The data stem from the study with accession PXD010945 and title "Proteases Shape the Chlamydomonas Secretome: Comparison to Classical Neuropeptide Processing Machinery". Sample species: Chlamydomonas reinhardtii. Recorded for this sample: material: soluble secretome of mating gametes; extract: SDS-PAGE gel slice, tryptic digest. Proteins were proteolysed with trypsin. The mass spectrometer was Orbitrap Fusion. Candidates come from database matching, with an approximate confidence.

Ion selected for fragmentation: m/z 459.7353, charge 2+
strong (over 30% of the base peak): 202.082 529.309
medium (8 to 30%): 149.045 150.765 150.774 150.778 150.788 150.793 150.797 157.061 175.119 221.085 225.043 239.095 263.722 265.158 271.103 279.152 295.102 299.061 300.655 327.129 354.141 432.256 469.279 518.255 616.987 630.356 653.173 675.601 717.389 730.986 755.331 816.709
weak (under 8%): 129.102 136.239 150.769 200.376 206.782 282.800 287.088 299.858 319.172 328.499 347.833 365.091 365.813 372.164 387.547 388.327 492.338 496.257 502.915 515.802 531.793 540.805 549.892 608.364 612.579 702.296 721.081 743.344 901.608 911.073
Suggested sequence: SNSTPLGSR (confident)
Modifications: none | Molecular formula: C36H63N13O15 | Explained intensity: 33% | Bond coverage: 6 of 8 | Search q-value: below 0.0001 | Protein match: Rubisco LSMT substrate-binding domain-containing protein (CHLRE_16g661350v5, A0A2K3CTJ0) | Position in protein: 411-419 | Protein's organism: Chlamydomonas reinhardtii
Marked peaks: 529.309 (y5), 202.082 (b2), 717.389 (y7), 630.356 (y6), 265.158 (y5^2), 271.103 (b3-H2O), 175.119 (y1), 432.256 (y4), 319.172 (y3)